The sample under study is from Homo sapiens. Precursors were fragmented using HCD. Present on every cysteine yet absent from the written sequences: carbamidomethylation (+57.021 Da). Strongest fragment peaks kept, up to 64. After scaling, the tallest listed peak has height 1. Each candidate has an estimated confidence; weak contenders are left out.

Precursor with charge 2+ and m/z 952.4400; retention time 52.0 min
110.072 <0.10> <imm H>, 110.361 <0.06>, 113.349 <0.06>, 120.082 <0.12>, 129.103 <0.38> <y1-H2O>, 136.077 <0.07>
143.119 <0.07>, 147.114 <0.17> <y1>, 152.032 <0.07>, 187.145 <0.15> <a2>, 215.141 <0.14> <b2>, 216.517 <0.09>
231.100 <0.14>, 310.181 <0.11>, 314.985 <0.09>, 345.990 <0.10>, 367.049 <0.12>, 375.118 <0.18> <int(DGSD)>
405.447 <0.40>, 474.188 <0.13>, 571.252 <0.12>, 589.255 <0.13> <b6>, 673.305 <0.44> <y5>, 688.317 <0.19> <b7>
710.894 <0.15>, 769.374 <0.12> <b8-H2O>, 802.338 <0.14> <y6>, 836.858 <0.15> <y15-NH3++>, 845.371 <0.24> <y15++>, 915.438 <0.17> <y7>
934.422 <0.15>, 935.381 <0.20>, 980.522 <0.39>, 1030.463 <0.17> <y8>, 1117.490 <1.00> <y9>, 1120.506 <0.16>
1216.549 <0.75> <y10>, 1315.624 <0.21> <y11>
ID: LTDGSDVVSDLEHEEMK
Conf.: 0.99
PTMs: none
Formula: C78H126N20O33S
Mass error: +7.2 ppm
Explained intensity: 64%
Species: Homo sapiens
Precursor neutral mass: 1902.865 Da